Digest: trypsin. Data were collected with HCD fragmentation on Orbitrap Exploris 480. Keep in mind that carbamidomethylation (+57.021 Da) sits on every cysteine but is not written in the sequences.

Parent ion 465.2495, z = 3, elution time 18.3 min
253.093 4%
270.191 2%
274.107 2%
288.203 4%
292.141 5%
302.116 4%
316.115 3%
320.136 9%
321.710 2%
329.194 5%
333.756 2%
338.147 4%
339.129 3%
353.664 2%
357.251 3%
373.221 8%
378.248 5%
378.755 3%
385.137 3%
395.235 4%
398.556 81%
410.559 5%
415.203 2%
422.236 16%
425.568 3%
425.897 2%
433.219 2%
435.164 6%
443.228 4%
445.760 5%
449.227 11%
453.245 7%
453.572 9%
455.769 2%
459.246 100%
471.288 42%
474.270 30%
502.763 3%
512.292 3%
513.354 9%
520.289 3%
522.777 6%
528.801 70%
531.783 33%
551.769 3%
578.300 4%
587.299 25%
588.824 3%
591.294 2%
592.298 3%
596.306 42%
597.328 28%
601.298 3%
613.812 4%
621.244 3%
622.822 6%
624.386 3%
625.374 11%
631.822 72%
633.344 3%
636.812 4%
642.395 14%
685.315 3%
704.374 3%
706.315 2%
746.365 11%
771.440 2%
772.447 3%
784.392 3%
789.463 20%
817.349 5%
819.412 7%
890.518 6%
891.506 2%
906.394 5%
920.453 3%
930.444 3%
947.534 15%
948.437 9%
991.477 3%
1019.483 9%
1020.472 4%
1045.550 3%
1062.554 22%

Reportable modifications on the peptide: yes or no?
No, none.

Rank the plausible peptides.
EAHDWILRPTR
Conf.: 99%

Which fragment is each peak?
y3 +PTR (373.221), y5 +LR (642.395), y5++ (321.710), y6++ +I (378.248), y7++ +W (471.288), y8++ +D (528.801), y9++ +H (597.328), y9+++ (398.556), y10+++ +A (422.236), b3 +EAH (338.147), b5++ +DW (320.136), b7++ +IL (433.219), y4-NH3 (512.292), y5-H2O (624.386), y5-NH3 (625.374), y8-NH3++ (520.289), y9-NH3++ (588.824), b4-H2O (435.164), b5-H2O (621.244), b10-H2O++ (601.298), precursor-H2O+++ (459.246)
Likely also present: MAEDGTFERLPK, charge 3, m/z 465.23; its peaks: y3 (357.251), y4 (513.354), y6 (789.463), y7 (890.518), y8 (947.534), y9 (1062.554)